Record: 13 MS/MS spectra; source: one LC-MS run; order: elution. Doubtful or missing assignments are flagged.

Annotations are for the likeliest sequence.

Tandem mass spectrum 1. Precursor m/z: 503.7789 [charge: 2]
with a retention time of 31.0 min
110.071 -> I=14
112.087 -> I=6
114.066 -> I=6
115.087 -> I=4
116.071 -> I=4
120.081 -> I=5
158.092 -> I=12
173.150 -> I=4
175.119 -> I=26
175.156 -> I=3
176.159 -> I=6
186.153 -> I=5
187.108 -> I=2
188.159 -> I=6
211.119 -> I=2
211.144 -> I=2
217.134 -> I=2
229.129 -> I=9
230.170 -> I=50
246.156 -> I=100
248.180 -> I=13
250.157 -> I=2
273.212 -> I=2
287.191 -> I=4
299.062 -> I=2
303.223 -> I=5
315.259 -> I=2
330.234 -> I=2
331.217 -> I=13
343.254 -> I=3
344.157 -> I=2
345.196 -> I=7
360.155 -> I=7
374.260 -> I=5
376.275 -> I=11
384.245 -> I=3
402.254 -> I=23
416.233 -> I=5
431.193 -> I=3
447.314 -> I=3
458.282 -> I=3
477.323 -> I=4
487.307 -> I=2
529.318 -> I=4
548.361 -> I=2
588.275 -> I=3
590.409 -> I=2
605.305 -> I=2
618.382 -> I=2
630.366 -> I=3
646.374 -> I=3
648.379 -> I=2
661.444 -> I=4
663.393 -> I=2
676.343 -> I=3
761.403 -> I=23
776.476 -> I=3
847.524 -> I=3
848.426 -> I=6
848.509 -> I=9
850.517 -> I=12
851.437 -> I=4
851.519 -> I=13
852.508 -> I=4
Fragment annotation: y2 at 246.156, whole tag at 230.170, y1 at 175.119, b2 at 402.254, b5 at 761.403, b1 at 331.217, y1-NH3 at 158.092, y2-NH3 at 229.129, int(PFD) at 360.155, imm(R-NH3) at 112.087, imm(F) at 120.081, a2 at 374.260, a1 at 303.223, int(APFD) at 431.193, b4 at 646.374, y6 at 676.343, y5-NH3 at 588.275, b2-H2O at 384.245, a4 at 618.382, y5 at 605.305, y3-NH3 at 344.157
Likeliest peptide: [TMT6plex]-TAPFDAR - 95%
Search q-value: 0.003

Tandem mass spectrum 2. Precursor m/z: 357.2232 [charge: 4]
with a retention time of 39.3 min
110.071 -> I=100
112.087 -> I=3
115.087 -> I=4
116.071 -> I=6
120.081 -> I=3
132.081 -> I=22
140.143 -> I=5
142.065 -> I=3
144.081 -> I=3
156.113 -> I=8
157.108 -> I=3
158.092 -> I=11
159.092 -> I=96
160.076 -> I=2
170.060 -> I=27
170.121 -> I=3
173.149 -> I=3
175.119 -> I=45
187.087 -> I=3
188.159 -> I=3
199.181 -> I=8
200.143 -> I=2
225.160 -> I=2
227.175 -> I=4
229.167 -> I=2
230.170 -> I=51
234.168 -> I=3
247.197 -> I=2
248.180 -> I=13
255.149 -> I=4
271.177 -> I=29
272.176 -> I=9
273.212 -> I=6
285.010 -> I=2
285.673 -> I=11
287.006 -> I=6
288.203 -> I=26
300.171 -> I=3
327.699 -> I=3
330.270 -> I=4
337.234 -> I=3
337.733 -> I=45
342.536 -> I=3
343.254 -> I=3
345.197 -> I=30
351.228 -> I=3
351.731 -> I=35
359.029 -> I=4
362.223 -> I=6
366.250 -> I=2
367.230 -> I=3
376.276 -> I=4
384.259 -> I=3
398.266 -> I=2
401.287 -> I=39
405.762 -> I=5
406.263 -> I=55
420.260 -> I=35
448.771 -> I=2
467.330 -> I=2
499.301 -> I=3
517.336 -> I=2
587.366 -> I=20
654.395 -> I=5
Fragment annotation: imm(H) at 110.071, imm(W) at 159.092, whole tag at 230.170, y1 at 175.119, y3 at 401.287, b3++ at 420.260, b2++ at 351.731, b1 at 345.197, y2-NH3 at 271.177, y2 at 288.203, y4 at 587.366, y1-NH3 at 158.092, y4-NH3++ at 285.673, int(WL-CO) at 272.176, int(LL-CO) at 199.181, int(LL) at 227.175, imm(R-NH3) at 112.087, y3-NH3 at 384.259, y1-H2O at 157.108, int(WL) at 300.171, b4+++ at 342.536
Likeliest peptide: [TMT6plex]-DK[TMT6plex]HWLLR - 70%; else [TMT6plex]-DK[TMT6plex]HWLIR - 25%

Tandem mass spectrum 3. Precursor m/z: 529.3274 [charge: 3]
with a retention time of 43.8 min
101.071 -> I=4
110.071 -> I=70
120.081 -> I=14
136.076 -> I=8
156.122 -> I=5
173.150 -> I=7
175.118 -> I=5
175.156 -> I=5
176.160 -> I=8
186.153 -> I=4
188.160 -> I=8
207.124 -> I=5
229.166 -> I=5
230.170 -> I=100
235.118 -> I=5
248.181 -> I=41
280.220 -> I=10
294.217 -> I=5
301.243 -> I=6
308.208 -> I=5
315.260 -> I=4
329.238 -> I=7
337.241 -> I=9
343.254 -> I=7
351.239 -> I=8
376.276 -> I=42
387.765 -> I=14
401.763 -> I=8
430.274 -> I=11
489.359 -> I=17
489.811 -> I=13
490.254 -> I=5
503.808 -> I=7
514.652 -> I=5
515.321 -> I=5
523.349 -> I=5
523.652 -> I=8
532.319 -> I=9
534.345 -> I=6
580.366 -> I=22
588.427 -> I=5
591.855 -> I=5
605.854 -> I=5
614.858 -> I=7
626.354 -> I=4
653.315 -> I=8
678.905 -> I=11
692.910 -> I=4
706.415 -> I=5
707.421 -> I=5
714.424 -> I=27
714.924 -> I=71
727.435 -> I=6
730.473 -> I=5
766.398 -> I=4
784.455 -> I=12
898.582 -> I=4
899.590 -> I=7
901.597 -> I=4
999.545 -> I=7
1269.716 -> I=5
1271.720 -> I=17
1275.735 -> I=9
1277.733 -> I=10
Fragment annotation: whole tag at 230.170, y1 at 376.276, y3 at 580.366, imm(F) at 120.081, y5 at 784.455, b4++ at 430.274, b6++ at 532.319, b2++ at 351.239, parent-NH3+++ at 523.652, b3++ at 401.763, y7 at 999.545, b5++ at 503.808, y4 at 727.435, y2 at 523.349, b7++ at 605.854, b1++ at 294.217
Likeliest peptide: [TMT6plex]-K[TMT6plex]NTGFGFK[TMT6plex] - 99%
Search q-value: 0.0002

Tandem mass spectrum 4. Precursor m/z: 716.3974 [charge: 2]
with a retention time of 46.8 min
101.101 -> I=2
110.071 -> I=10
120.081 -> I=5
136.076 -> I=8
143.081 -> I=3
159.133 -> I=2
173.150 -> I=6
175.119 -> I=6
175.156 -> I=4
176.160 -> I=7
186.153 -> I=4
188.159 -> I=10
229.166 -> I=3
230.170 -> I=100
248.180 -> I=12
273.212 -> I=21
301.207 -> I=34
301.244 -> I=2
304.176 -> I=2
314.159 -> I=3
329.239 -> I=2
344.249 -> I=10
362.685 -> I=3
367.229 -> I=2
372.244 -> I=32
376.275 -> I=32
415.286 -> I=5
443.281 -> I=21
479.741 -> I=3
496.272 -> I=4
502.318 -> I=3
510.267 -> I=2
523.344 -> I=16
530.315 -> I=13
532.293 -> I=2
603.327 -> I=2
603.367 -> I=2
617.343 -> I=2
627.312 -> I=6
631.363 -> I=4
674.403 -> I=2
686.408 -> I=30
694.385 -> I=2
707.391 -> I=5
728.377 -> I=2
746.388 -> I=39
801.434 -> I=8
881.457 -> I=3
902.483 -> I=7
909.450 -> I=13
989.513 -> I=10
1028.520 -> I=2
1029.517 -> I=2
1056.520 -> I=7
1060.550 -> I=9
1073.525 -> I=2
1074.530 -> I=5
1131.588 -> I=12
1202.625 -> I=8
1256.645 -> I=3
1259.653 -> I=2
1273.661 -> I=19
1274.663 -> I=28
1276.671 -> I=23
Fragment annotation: whole tag at 230.170, b6 at 746.388, b1 at 301.207, y1 at 376.275, b2 at 372.244, y3 at 686.408, a1 at 273.212, b3 at 443.281, y2 at 523.344, b7 at 909.450, b4 at 530.315, y8 at 1131.588, y6 at 989.513, a2 at 344.249, y7 at 1060.550, y4 at 801.434, imm(Y) at 136.076, b8 at 1056.520, y5 at 902.483, a3 at 415.286, imm(F) at 120.081, parent-H2O++ at 707.391, b5 at 631.363, a4 at 502.318, a7 at 881.457, int(AA) at 143.081, a5 at 603.367, a8 13C at 1029.517, a8 at 1028.520, b6-H2O at 728.377
Likeliest peptide: [TMT6plex]-AAASTDYFK[TMT6plex] - 99%
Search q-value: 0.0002

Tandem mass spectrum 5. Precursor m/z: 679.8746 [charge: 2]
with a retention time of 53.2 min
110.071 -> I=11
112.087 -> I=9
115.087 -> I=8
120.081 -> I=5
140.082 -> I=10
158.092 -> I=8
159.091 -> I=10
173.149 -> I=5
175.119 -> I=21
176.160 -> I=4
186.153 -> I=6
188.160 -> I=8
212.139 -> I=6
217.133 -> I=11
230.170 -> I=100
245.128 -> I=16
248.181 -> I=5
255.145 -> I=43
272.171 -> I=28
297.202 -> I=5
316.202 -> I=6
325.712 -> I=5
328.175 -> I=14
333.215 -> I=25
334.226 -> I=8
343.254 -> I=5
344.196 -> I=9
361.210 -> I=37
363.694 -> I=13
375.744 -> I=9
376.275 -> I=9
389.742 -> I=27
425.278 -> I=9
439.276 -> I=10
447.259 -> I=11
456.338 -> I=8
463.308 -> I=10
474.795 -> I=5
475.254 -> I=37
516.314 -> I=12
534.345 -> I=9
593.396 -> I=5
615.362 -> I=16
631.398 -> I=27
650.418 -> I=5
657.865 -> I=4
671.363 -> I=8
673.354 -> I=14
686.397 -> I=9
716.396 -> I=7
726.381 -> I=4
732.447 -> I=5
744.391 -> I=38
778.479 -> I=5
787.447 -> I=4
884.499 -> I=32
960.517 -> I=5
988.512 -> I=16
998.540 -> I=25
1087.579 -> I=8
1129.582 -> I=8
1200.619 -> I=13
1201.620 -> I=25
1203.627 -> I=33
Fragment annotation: whole tag at 230.170, y2-NH3 at 255.145, b5 at 744.391, b1 at 361.210, b2 at 475.254, y8 at 884.499, y2 at 272.171, y9 at 998.540, a1 at 333.215, y1 at 175.119, y5 at 615.362, b7 at 988.512, int(PF) at 245.128, b4 at 673.354, a2 at 447.259, int(PF-CO) at 217.133, imm(R-NH3) at 112.087, int(PFV) at 344.196, y6 at 686.397, y1-NH3 at 158.092, b8 at 1087.579, parent-NH3++ at 671.363, a5 at 716.396, imm(F) at 120.081, a7 at 960.517, b5-H2O at 726.381, y7 at 787.447
Likeliest peptide: [TMT6plex]-MNPTAPFVPR - 99%
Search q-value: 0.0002
Probable second peptide in the scan: [TMT6plex]-LLHGQVATAWTPASK[TMT6plex] (3+), giving y1 at 376.275, b2 at 456.338, y2 at 463.308, y3 at 534.345, b3 at 593.396, y4 at 631.398, b4 at 650.418, y5 at 732.447, b5 at 778.479

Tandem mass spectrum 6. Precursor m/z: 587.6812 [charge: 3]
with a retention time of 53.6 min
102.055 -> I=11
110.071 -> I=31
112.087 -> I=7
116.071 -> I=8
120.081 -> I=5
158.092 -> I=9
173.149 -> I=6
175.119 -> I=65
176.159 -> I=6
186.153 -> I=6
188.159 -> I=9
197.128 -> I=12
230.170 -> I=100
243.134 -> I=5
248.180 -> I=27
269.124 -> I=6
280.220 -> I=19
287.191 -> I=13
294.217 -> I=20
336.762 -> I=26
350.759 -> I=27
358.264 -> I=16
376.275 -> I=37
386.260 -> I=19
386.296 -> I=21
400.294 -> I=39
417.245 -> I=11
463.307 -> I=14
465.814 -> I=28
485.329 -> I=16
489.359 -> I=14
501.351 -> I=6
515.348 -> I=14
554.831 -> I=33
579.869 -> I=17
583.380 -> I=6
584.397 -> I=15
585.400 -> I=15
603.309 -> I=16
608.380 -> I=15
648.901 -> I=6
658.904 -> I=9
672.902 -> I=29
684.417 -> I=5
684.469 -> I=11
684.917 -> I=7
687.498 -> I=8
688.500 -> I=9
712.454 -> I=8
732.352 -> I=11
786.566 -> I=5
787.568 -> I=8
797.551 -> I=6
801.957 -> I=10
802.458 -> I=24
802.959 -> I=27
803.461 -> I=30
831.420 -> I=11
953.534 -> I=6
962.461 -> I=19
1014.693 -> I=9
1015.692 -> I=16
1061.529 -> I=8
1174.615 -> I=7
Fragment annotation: whole tag at 230.170, y1 at 175.119, b3++ at 400.294, b8++ at 672.902, b4++ at 465.814, b2++ at 350.759, b1++ at 294.217, y8 at 962.461, b6++ at 579.869, y5 at 603.309, b7++ at 608.380, b5++ at 515.348, imm(E) at 102.055, y3 at 417.245, y6 at 732.352, y7 at 831.420, y1-NH3 at 158.092, y9 at 1061.529, imm(R-NH3) at 112.087, y10 at 1174.615
Likeliest peptide: [TMT6plex]-K[TMT6plex]LVMVEGELER - 99%
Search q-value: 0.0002

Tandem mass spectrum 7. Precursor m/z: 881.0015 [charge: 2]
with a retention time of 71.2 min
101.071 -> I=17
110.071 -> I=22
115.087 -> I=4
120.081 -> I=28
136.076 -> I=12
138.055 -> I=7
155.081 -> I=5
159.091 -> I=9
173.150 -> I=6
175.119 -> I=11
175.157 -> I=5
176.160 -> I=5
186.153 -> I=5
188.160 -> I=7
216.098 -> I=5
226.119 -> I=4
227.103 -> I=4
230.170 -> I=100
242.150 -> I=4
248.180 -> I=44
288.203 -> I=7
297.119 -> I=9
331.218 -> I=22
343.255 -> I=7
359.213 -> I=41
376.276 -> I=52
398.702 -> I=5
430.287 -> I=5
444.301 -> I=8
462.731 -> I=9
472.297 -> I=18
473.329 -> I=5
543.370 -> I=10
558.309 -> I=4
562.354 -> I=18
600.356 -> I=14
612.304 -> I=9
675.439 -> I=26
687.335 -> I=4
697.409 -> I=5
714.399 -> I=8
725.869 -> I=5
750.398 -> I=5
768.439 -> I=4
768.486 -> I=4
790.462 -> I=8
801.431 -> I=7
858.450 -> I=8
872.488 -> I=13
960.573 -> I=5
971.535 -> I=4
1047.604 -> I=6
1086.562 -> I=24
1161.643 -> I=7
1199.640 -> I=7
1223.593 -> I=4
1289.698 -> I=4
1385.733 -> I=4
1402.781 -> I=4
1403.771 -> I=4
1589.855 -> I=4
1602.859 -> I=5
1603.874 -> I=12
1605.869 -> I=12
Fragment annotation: whole tag at 230.170, y1 at 376.276, b1 at 359.213, y3 at 675.439, b8 at 1086.562, a1 at 331.218, y2 at 562.354, b2 at 472.297, imm(Q) at 101.071, b3 at 600.356, parent-NH3++ at 872.488, imm(W) at 159.091, b4 at 714.399, y4 at 790.462, a2 at 444.301, b6 at 858.450, y8 at 1161.643, b9 at 1199.640, b5 at 801.431, y7 at 1047.604, y6 at 960.573, b10 at 1385.733, y9 at 1289.698, b7 at 971.535, int(LQ) at 242.150, y10 at 1402.781
Likeliest peptide: [TMT6plex]-ELQNSGIDLWK[TMT6plex] - 99%
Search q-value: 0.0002

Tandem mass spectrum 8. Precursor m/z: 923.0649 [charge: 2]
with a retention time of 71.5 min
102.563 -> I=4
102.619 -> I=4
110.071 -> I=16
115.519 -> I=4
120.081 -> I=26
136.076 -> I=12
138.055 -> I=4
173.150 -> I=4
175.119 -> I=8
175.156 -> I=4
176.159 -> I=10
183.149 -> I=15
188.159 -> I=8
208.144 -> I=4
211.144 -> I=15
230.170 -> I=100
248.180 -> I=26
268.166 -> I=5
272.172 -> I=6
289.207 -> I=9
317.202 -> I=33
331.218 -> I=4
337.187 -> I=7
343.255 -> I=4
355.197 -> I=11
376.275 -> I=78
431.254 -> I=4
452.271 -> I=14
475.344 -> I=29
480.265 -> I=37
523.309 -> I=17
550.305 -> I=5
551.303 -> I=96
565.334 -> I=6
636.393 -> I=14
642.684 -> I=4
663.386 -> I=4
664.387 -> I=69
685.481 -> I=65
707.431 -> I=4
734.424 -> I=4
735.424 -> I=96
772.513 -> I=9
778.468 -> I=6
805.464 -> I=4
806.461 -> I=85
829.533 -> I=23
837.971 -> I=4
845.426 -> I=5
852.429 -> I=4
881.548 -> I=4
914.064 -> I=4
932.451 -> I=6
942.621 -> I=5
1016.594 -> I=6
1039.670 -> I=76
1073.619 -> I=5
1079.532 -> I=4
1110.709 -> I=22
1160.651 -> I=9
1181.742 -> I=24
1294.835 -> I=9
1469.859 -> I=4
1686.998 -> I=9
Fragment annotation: whole tag at 230.170, b3 at 551.303, b5 at 735.424, b6 at 806.461, y1 at 376.275, y8 at 1039.670, b4 at 664.387, y4 at 685.481, b2 at 480.265, b1 at 317.202, y2 at 475.344, y10 at 1181.742, y6 at 829.533, y9 at 1110.709, a3 at 523.309, int(PL-CO) at 183.149, int(PL) at 211.144, a2 at 452.271, a4 at 636.393, imm(Y) at 136.076, int(PLGS) at 355.197, y5 at 772.513, b10 at 1160.651, a1 at 289.207, y11 at 1294.835, int(PLGSPL) at 565.334, a6 at 778.468, b8 at 1016.594, b9 at 1073.619, y7 at 942.621, int(PLG) at 268.166, b13 at 1469.859, parent-H2O++ at 914.064, a5 at 707.431
Likeliest peptide: [TMT6plex]-SYAIAAPLGSPLVK[TMT6plex] - 99%
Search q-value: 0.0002

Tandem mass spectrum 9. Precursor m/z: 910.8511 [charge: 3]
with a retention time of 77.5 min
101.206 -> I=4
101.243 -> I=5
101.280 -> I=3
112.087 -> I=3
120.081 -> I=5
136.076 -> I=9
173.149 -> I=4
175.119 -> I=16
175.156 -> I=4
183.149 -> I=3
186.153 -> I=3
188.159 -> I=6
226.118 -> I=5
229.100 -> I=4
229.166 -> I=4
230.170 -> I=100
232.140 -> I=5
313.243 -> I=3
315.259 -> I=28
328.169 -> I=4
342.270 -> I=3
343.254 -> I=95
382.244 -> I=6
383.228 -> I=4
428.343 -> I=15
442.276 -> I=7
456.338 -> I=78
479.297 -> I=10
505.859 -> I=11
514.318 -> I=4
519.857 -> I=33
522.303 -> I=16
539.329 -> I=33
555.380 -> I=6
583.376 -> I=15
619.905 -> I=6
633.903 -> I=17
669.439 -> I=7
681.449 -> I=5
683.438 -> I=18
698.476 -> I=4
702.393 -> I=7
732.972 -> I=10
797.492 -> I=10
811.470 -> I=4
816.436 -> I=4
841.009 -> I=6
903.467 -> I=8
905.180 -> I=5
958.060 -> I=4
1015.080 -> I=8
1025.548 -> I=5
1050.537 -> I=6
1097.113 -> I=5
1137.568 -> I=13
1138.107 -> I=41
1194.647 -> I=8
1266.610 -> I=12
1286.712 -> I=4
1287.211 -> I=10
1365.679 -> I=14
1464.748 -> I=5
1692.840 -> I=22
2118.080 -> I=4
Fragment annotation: whole tag at 230.170, b1 at 343.254, b2 at 456.338, y18++ at 1138.107, y5 at 539.329, b5++ at 519.857, a1 at 315.259, y15 at 1692.840, b8++ at 683.438, b7++ at 633.903, y1 at 175.119, y5-NH3 at 522.303, a2 at 428.343, int(PQK[TMT6plex]) at 583.376, y12 at 1365.679, y10 at 1137.568, y11 at 1266.610, b10++ at 797.492, b9++ at 732.972, imm(Y) at 136.076, y19++ at 1194.647, b14++ at 1015.080, y8 at 903.467, y6 at 702.393, y4 at 442.276, y9 at 1050.537, b11++ at 841.009, imm(F) at 120.081, y2 at 232.140, y16++ at 1025.548, parent-NH3+++ at 905.180, y13 at 1464.748, b4 at 681.449, int(PQ) at 226.118, int(PM) at 229.100, int(PQK[TMT6plex]PM) at 811.470, y7 at 816.436, int(PMV) at 328.169, b13++ at 958.060, imm(R-NH3) at 112.087
Likeliest peptide: [TMT6plex]-LIPQK[TMT6plex]PMVVESFSNYPPLGR - 99%
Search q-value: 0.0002

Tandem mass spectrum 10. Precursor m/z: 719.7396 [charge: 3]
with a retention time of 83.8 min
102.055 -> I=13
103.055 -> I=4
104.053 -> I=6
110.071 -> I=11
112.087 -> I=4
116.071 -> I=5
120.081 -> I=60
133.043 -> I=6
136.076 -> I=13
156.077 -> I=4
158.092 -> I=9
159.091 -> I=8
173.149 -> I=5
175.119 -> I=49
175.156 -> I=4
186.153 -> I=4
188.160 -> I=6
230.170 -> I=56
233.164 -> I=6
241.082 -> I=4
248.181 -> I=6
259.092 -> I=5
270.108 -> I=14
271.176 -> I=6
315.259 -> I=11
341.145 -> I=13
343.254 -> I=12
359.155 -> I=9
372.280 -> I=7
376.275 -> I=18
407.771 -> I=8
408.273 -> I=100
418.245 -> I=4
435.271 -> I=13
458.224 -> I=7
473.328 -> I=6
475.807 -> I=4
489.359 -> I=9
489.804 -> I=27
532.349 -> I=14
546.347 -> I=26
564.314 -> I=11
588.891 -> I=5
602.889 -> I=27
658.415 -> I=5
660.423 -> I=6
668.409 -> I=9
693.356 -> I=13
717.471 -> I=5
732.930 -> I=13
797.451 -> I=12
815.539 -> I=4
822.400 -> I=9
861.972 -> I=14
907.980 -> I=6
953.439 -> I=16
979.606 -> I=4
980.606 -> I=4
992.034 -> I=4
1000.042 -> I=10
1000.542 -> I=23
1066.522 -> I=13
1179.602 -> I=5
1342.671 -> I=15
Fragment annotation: b3++ at 408.273, imm(F) at 120.081, whole tag at 230.170, y1 at 175.119, b4++ at 489.804, b6++ at 602.889, b5++ at 546.347, y7 at 953.439, y10 at 1342.671, b10++ at 861.972, y8 at 1066.522, imm(Y) at 136.076, y3 at 435.271, imm(E) at 102.055, b8++ at 732.930, y5 at 693.356, b1 at 343.254, b9++ at 797.451, y4 at 564.314, a1 at 315.259, y6 at 822.400, y1-NH3 at 158.092, b7++ at 668.409, imm(M) at 104.053, y2-NH3 at 271.176, y12++ at 907.980, y9 at 1179.602, int(EE) at 259.092, b3 at 815.539, imm(R-NH3) at 112.087, int(EE-H2O) at 241.082, y3-NH3 at 418.245
Likeliest peptide: [TMT6plex]-IK[TMT6plex]DYLLMEEEFIR - 99%
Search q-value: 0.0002

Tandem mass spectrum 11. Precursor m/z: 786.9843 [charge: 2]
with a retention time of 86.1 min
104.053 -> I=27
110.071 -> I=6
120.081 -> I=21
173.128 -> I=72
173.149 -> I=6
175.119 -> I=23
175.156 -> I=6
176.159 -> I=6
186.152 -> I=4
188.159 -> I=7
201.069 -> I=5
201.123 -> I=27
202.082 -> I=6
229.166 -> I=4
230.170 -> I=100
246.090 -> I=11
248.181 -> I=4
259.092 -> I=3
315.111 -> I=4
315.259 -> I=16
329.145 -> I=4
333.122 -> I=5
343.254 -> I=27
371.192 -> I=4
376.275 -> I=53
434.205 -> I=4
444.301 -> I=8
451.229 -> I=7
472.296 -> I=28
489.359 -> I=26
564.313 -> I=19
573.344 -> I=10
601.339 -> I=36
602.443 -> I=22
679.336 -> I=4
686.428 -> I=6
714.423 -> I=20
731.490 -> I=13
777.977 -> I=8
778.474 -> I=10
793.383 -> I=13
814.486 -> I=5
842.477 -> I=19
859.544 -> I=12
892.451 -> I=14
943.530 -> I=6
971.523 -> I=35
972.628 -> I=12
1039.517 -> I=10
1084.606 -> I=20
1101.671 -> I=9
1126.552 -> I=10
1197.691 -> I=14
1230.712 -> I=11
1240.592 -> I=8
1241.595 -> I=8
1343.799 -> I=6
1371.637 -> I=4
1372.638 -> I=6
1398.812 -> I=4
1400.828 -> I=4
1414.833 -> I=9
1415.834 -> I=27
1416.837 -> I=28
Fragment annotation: whole tag at 230.170, y1 at 376.275, b3 at 601.339, b6 at 971.523, b2 at 472.296, b1 at 343.254, y2 at 489.359, y3 at 602.443, b4 at 714.423, b7 at 1084.606, b5 at 842.477, a1 at 315.259, b8 at 1197.691, y4 at 731.490, y5 at 859.544, y6 at 972.628, y8 at 1230.712, parent-NH3++ at 778.474, a3 at 573.344, y7 at 1101.671, parent-H2O++ at 777.977, a2 at 444.301, a4 at 686.428, a6 at 943.530, a5 at 814.486, int(ELQ) at 371.192, int(EE) at 259.092
Likeliest peptide: [TMT6plex]-LEELQELLK[TMT6plex] - 99%
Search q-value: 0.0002

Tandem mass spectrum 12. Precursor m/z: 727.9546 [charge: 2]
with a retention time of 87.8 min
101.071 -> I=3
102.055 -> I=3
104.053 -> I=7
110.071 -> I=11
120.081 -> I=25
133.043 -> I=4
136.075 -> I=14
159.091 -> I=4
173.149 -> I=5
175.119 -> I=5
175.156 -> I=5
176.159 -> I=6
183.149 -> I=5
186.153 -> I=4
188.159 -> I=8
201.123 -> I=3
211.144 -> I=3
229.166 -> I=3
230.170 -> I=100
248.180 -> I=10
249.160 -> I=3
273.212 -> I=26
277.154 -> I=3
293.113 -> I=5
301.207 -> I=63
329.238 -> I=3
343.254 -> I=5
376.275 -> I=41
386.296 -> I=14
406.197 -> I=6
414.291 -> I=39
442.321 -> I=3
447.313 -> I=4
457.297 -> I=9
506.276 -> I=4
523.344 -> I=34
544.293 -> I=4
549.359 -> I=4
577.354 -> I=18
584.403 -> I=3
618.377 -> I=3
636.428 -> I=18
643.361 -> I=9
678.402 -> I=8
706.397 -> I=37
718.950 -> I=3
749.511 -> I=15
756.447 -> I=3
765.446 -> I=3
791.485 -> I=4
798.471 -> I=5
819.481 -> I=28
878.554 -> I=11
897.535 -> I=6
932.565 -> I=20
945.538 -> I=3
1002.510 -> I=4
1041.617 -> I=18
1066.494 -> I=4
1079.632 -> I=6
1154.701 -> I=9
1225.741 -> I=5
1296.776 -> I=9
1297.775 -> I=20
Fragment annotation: whole tag at 230.170, b1 at 301.207, y1 at 376.275, b2 at 414.291, b4 at 706.397, y2 at 523.344, b5 at 819.481, a1 at 273.212, imm(F) at 120.081, b6 at 932.565, b3 at 577.354, y3 at 636.428, y6 at 1041.617, y4 at 749.511, imm(Y) at 136.075, a2 at 386.296, y5 at 878.554, y7 at 1154.701, a4 at 678.402, int(IYE) at 406.197, b7 at 1079.632, int(YE) at 293.113, a5 at 791.485, a3 at 549.359, int(IY-CO) at 249.160, imm(E) at 102.055, parent-H2O++ at 718.950, int(IY) at 277.154
Likeliest peptide: [TMT6plex]-AIYELLFK[TMT6plex] - 99%
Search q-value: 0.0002

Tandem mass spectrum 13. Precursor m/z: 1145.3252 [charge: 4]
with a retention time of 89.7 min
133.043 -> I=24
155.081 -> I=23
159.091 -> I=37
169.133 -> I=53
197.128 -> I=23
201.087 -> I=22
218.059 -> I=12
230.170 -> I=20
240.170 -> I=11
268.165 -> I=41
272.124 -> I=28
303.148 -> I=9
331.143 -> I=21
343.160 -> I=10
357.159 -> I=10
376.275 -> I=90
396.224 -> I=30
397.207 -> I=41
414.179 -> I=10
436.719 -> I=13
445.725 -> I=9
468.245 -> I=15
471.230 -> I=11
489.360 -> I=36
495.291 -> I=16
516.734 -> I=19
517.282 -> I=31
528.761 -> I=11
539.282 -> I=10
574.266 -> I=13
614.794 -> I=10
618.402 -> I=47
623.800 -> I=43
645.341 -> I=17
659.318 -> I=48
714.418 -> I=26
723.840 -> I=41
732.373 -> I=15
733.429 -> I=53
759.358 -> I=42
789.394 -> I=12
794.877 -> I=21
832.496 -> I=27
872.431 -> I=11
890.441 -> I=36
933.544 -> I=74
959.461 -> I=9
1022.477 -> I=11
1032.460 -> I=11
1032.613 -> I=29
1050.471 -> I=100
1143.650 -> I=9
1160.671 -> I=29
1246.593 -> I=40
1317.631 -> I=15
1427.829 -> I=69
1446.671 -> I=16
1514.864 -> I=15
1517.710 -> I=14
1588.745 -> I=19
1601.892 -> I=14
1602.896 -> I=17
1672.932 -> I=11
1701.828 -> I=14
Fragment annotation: b8 at 1050.471, y1 at 376.275, y6 at 933.544, y11 at 1427.829, int(PV-CO) at 169.133, y4 at 733.429, y3 at 618.402, int(PVAE) at 397.207, int(PVA) at 268.165, b10 at 1246.593, imm(W) at 159.091, y2 at 489.360, b7 at 890.441, b3 at 517.282, int(PGIQ) at 396.224, y7 at 1032.613, y8 at 1160.671, int(AEA) at 272.124, y5 at 832.496, y11++ at 714.418, imm(C(cam)) at 133.043, int(PG) at 155.081, int(PV) at 197.128, int(AE) at 201.087, int(IC[Carbamidomethyl]G) at 331.143, whole tag at 230.170, b14 at 1588.745, b4 at 645.341, y13 13C at 1602.896, b12 at 1446.671, int(PGIQV) at 495.291, b11 at 1317.631, int(PVAEA) at 468.245, y12 at 1514.864, b5 at 732.373, b15 at 1701.828, y13 at 1601.892, b13 at 1517.710, int(C[Carbamidomethyl]G) at 218.059, b6 at 789.394, a8 at 1022.477, b8-H2O at 1032.460, b7-H2O at 872.431, y14 at 1672.932, int(PVAEAA) at 539.282, int(AEAA) at 343.160, int(C[Carbamidomethyl]PV) at 357.159, y8-NH3 at 1143.650
Likeliest peptide: [TMT6plex]-TADQSGTC[Carbamidomethyl]PVAEAAIC[Carbamidomethyl]GITSGQESVWASSPGIQVTVDEIK[TMT6plex] - 99%
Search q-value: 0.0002

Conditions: The sample under study is from Oreochromis niloticus niloticus. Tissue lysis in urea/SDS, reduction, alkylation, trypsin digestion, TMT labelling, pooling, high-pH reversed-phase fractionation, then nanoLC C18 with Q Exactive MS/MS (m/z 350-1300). The sample was digested using trypsin. Recorded with HCD fragmentation (instrument: Q Exactive).